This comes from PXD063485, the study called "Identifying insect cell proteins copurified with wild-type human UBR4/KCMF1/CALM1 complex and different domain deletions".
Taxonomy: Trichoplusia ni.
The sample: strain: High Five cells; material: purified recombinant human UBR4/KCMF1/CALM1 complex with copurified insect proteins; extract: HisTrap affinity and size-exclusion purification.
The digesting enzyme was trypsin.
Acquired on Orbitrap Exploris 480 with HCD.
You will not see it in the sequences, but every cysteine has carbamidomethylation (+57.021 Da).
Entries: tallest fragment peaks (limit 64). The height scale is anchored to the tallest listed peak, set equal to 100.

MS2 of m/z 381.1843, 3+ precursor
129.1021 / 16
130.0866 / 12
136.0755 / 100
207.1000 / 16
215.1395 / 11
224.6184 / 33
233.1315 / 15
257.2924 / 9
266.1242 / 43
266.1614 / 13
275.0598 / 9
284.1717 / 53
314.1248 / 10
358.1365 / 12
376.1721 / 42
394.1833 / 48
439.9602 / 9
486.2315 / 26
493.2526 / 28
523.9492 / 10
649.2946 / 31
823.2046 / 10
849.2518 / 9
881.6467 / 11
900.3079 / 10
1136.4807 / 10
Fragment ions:
mz,ion
284.17,y2 +HK
486.23,y4 +SD
649.29,y5 +Y
266.12,b2 +HQ
394.18,b3 +Q
493.25,b4 +V
129.10,y1-18
130.09,y1-17
266.16,y2-18
376.17,b3-18
136.08,imm. Y
Peptide candidates:
1) HQQVYSDHK - 99%
PTMs: none | Elemental formula: C49H72N16O16 | Precursor error: -0.1 ppm | Bonds covered: 5 of 8 | Protein match: Mediator of RNA polymerase II transcription subunit 15 isoform X1 (LOC113502404, A0A7E5WGE0) | Location: 207-215 | Precursor neutral mass: 1140.531 Da | Order not shown by the fragments: H1-Q2, S6-D7, H8-K9